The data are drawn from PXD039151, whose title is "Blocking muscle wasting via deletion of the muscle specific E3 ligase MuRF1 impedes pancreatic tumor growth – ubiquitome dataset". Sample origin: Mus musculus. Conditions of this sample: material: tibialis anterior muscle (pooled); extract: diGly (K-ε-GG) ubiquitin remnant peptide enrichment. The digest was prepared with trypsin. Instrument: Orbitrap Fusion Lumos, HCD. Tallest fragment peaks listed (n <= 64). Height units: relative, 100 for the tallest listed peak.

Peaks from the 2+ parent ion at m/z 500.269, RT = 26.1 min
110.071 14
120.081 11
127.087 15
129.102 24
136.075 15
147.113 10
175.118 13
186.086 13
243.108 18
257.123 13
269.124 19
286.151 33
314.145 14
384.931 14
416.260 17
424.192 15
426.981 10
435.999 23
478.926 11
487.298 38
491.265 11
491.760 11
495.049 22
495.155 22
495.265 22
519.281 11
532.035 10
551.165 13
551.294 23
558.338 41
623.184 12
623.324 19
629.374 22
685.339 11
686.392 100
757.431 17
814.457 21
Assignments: 175.118 [y1]; 416.260 [y4]; 487.298 [y5]; 558.338 [y6]; 629.374 [y7]; 686.392 [y8]; 757.431 [y9]; 814.457 [y10]; 186.086 [b3]; 243.108 [b4]; 314.145 [b5]; 424.192 [b7-H2O]; 286.151 [a5]; 491.265 [prec-H2O²⁺]; 491.760 [prec-NH3²⁺]; 257.123 [int. GAGA]
Suggested sequence: GGAGAGAAAGALR - almost certain
Mods: none | Calculated monoisotopic mass: 998.5257 Da | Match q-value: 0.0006 | Protein's organism: Mus musculus | Measured neutral mass: 998.523 Da | Order not fixed by the main ion series: G1-A3, G10-L12